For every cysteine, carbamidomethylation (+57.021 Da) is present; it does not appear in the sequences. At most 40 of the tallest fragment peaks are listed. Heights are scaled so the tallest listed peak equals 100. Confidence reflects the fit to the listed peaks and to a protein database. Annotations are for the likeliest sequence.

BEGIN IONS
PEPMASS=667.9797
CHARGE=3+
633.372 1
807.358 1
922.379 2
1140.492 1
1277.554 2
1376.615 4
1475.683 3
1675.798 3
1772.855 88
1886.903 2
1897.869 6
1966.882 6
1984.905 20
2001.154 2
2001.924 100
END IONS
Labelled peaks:
- PK(lac)VVH internal, 633.37
- y7, 807.36
- y8, 922.38
- y10, 1140.49
- y11, 1277.55
- y12, 1376.62
- y13, 1475.68
- y14, 1675.80
- y15, 1772.86
- y16, 1886.90
- parent, 2001.92
ID: DNPK(lac)VVHAFDMEDLGDK
Posterior probability: 90%
Competing matches: -
Formula: C86H132N22O31S
Theoretical neutral mass: 2000.9150 Da
Precursor mass error: +1.2 ppm
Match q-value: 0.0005
From protein: CDGSH iron-sulfur domain-containing protein 1 (Cisd1, Q91WS0)
Species: Mus musculus
Observed mass: 2000.917 Da
Order not fixed by the main ion series: A8-F9, M11-K17

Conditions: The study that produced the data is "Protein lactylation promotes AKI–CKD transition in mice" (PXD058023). Species: Mus musculus. The proteins were cleaved with trypsin. MS/MS acquired on timsTOF Pro. Fragment peaks have been charge-reduced to 1+ wherever their charge could be determined.